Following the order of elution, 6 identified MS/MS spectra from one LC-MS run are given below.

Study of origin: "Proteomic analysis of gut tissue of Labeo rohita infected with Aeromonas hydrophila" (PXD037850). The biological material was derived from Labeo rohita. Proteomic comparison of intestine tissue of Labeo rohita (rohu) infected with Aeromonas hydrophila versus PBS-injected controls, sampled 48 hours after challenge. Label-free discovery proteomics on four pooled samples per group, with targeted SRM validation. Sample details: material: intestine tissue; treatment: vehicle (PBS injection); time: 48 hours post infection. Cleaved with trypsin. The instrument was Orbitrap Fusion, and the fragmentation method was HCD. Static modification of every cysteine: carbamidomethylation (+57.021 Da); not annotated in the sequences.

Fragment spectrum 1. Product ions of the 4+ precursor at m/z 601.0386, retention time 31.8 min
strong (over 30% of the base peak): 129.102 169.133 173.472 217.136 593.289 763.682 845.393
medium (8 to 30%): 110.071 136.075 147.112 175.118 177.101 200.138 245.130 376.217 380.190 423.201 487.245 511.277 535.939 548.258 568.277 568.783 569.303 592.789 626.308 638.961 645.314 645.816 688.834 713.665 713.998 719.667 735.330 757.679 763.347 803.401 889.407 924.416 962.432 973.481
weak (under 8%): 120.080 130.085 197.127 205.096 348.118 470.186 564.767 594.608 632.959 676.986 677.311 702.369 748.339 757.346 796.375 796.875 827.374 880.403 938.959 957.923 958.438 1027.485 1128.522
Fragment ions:
y1: 147.112
y4: 376.217
y6: 548.258
y7: 677.311
y8: 748.339
y9: 845.393
y9++: 423.201
y10: 973.481
y10++: 487.245
y14++: 645.314
y15++: 688.834
y18++: 796.375
y20++: 889.407
y21++: 957.923
y21+++: 638.961
y23+++: 719.667
y24+++: 763.347
b2: 245.130
b9: 924.416
y1-H2O: 129.102
y1-NH3: 130.085
y2-H2O: 200.138
y9-H2O: 827.374
y11-NH3: 1027.485
y12-NH3++: 564.767
y13-H2O++: 592.789
y13-NH3++: 593.289
y20-H2O++: 880.403
a2: 217.136
int(ELH): 380.190
int(PAEGD): 470.186
H immonium: 110.071
y14++ iso1: 645.816
y24+++ iso1: 763.682
y18++ iso1: 796.875
Interpretation: LMELHGEGGTSSGTAKPAEGDTGAK [99%]
Explained intensity: 64% | Bond coverage: 15 of 24 | Source protein: Small ribosomal subunit protein eS1 (RPS3A, A0A498LV15) | Residues: 228-252 | Observed mass: 2400.125 Da

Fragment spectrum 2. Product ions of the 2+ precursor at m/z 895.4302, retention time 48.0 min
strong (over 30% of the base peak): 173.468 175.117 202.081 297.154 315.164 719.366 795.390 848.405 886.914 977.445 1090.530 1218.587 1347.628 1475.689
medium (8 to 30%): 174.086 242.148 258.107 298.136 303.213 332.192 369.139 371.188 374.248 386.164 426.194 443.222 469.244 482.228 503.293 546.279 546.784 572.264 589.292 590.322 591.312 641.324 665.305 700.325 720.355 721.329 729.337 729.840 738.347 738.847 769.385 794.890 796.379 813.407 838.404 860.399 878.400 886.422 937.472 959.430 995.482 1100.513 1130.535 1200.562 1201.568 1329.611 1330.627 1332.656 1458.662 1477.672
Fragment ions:
y1: 175.117
y2: 303.213
y3: 374.248
y4: 503.293
y5: 590.322
y6: 719.366
y7: 848.405
y8: 977.445
y9: 1090.530
y10: 1218.587
y11: 1347.628
y12: 1475.689
y12++: 738.347
y13++: 794.890
y14++: 838.404
b2: 202.081
b3: 315.164
b4: 443.222
b5: 572.264
b6: 700.325
b7: 813.407
y8-H2O: 959.430
y10-NH3: 1201.568
y11-H2O: 1329.611
y12-NH3: 1458.662
y12-H2O++: 729.337
y12-NH3++: 729.840
b3-H2O: 297.154
b3-NH3: 298.136
b4-NH3: 426.194
b7-H2O: 795.390
b7-NH3: 796.379
a2: 174.086
prec-H2O++: 886.422
prec-NH3++: 886.914
int(LQ): 242.148
int(QE): 258.107
int(LQE): 371.188
int(QEQ): 386.164
y12++ iso1: 738.847
Interpretation: NSLQEQLEEESEAKR [99%]
Explained intensity: 77% | Bond coverage: 14 of 14 | Source protein: Myosin-11-like isoform X1 (ROHU_015601, A0A498NNZ3) | Residues: 1222-1236 | Observed mass: 1788.846 Da

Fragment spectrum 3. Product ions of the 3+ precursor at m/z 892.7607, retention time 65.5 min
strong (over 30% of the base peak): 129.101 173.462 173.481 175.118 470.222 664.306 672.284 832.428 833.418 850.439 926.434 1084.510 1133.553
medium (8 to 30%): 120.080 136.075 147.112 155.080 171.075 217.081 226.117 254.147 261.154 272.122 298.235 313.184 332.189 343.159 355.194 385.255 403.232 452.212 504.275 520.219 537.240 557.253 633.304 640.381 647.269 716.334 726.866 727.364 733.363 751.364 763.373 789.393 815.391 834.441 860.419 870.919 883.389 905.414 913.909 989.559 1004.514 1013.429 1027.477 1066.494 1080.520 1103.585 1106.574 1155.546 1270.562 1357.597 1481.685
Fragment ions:
y1: 147.112
y2: 261.154
y3: 332.189
y4: 403.232
y5: 504.275
y6: 664.306
y7: 763.373
y8: 926.434
y9: 1027.477
y10: 1084.510
y11: 1155.546
y12: 1270.562
y13: 1357.597
y18++: 913.909
b5: 537.240
b7: 751.364
b8: 850.439
b10: 1004.514
b11: 1103.585
y1-H2O: 129.101
y10-H2O: 1066.494
b5-NH3: 520.219
b6-NH3: 633.304
b7-H2O: 733.363
b8-H2O: 832.428
b8-NH3: 833.418
int(PG): 155.080
int(TD): 217.081
int(VPG): 254.147
int(TVPG): 355.194
int(PGVTD): 470.222
int(PGVTDS): 557.253
Y immonium: 136.075
Interpretation: QDGHVLTVPGVTDSDAGTYVCTAANK [99%]
Explained intensity: 58% | Bond coverage: 18 of 25 | Observed mass: 2675.260 Da

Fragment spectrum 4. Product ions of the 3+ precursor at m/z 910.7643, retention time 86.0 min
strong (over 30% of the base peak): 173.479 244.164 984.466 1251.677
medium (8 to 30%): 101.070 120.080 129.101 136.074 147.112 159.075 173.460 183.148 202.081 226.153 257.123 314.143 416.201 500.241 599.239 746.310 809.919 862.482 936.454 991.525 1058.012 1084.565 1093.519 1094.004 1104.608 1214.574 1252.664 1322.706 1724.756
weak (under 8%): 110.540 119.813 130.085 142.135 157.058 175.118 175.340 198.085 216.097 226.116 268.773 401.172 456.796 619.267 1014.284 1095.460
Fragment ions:
y1: 147.112
y2: 244.164
y9: 1084.565
y16++: 984.466
y17++: 1058.012
y18++: 1093.519
y21++: 1214.574
b2: 202.081
b19++: 1094.004
y1-H2O: 129.101
y1-NH3: 130.085
y2-H2O: 226.153
b7-NH3: 599.239
b8-NH3: 746.310
int(TGG-H2O): 198.085
int(TGG): 216.097
int(GQA): 257.123
int(GGQA): 314.143
Q immonium: 101.070
F immonium: 120.080
Interpretation: SNTGGQAFPQCVFDHWQILQGDPK [90%]
Explained intensity: 49% | Bond coverage: 9 of 23 | Observed mass: 2729.271 Da

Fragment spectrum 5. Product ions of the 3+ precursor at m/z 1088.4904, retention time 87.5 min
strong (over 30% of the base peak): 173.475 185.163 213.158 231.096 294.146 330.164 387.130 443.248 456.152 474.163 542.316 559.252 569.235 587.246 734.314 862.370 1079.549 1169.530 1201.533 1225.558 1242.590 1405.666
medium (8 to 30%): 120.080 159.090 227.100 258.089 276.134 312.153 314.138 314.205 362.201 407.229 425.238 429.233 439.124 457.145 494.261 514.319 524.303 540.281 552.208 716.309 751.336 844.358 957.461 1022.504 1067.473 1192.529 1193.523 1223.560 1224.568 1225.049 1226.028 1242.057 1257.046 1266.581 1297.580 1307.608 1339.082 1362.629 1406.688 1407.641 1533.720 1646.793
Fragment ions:
y2: 294.146
y3: 407.229
y4: 494.261
y8: 957.461
y10: 1223.560
y21++: 1201.533
b2: 258.089
b3: 387.130
b4: 474.163
b5: 587.246
b6: 734.314
b7: 862.370
b10: 1193.523
y2-H2O: 276.134
y9-CH4SO: 1022.504
y21-CH4SO++: 1169.530
y21-H2O++: 1192.529
y22-NH3++: 1257.046
b4-H2O: 456.152
b5-H2O: 569.235
b6-H2O: 716.309
b7-H2O: 844.358
a5: 559.252
int(ESL-H2O): 312.153
int(ESL): 330.164
F immonium: 120.080
y10 iso1: 1224.568
Interpretation: CPESLFQPSFLGMESCGIHETTFNSIM(+15.99)K [90%]
Explained intensity: 50% | Bond coverage: 12 of 27 | Observed mass: 3262.449 Da

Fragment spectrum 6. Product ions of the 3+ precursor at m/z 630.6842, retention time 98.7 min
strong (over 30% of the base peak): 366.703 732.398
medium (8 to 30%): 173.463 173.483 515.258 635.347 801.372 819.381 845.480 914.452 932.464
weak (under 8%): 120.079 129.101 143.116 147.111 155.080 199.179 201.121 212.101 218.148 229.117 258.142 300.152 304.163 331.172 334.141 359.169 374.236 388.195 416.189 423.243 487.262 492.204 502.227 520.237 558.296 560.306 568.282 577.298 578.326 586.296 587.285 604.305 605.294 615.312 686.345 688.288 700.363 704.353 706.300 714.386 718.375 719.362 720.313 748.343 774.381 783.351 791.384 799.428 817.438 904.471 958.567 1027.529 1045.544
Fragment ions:
y1: 147.111
y2: 218.148
y4: 374.236
y6: 578.326
y7: 635.347
y8: 732.398
y8++: 366.703
y9: 845.480
y9++: 423.243
y10: 958.567
b2: 229.117
b7: 748.343
b8: 819.381
b9: 932.464
b10: 1045.544
y1-H2O: 129.101
b6-H2O: 615.312
b8-H2O: 801.372
b9-H2O: 914.452
b10-H2O: 1027.529
a2: 201.121
a8: 791.384
a9: 904.471
int(PG): 155.080
int(PGG): 212.101
int(VGT): 258.142
int(DAL): 300.152
int(FGV): 304.163
int(PGGF): 359.169
int(PGGFG): 416.189
int(PGGFGV): 515.258
F immonium: 120.079
Interpretation: IDVGTFDALIIPGGFGVAK [99%]
Explained intensity: 76% | Bond coverage: 11 of 18 | Source protein: ES1 mitochondrial-like protein (ROHU_006021, A0A498MZM5) | Residues: 82-100 | Observed mass: 1889.031 Da